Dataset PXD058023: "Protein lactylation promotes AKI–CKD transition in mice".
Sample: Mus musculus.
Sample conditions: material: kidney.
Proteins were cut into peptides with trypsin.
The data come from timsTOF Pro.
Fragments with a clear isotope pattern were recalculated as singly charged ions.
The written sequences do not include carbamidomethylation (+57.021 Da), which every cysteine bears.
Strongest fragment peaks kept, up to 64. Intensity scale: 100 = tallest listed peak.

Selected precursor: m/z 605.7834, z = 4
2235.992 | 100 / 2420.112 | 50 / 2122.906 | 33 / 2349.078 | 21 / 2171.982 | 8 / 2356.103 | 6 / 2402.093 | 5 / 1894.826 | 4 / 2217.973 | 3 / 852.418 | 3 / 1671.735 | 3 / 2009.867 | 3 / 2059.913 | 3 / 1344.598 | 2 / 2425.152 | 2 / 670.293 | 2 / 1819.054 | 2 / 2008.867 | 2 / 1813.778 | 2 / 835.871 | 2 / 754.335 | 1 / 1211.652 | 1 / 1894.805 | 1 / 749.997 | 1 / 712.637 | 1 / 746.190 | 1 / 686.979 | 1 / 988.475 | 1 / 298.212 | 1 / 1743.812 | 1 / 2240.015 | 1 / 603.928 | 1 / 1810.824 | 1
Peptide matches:
#1 ALLNNSHYYHM(+15.99)AHGK(+72.02)DFASR (0.35)
#2 something else (0.65)
Observed mass: 2419.104 Da
Fragment matches: 298.212 (b3), 670.293 (y16^3), 754.335 (y12^2), 835.871 (y13^2), 852.418 (y7), 1344.598 (y11), 1894.826 (y15), 2008.867 (y16), 2009.867 (y16 iso1), 2122.906 (y17), 2171.982 (y18-CH4SO), 2217.973 (y18-H2O), 2235.992 (y18), 2349.078 (y19), 2420.112 (precursor)